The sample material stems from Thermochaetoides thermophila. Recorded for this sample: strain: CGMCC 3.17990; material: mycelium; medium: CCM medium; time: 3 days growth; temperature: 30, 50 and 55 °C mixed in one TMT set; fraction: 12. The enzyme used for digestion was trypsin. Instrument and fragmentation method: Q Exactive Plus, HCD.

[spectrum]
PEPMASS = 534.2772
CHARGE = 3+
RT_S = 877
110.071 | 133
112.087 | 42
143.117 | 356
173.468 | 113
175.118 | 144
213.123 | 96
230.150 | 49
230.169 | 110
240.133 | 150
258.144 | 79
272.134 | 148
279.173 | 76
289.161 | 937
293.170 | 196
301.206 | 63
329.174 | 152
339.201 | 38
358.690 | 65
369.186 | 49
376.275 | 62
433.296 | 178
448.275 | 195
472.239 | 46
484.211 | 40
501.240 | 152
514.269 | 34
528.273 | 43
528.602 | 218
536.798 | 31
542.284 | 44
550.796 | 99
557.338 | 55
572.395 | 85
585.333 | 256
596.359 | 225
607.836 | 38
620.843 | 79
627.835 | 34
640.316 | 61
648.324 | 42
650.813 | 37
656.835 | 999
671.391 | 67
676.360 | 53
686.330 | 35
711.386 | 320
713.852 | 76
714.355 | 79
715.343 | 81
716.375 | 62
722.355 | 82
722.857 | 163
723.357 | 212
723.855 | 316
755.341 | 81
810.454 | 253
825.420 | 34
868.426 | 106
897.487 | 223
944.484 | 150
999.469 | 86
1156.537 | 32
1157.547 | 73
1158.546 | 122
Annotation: 175.118 y1 +R, 289.161 y2 +N, 501.240 y4 +PD, 329.174 y5++ +R, 650.813 y10++, 301.206 b1 +[TMT6plex]-A, 448.275 b2 +F, 585.333 b3 +H, 293.170 b3++, 716.375 b4 +M, 358.690 b4++, 944.484 b6 +LD, 550.796 b7++ +R, 656.835 b9++ +PD, 713.852 b10++ +N, 272.134 y2-NH3, 484.211 y4-NH3, 640.316 y5-NH3, 755.341 y6-NH3, 868.426 y7-NH3, 999.469 y8-NH3, 542.284 b7-NH3++, 648.324 b9-NH3++, 557.338 a3, 528.273 prec-H2O+++, 528.602 prec-NH3+++, 369.186 internal DRP, 110.071 imm H, 112.087 imm R-NH3, 230.169 intact tag, 714.355 b10++ M+1
Candidate: [TMT6plex]-AFHMLDRPDNR, secure
Intensity explained: 56%
Backbone bonds with an ion: 8 of 10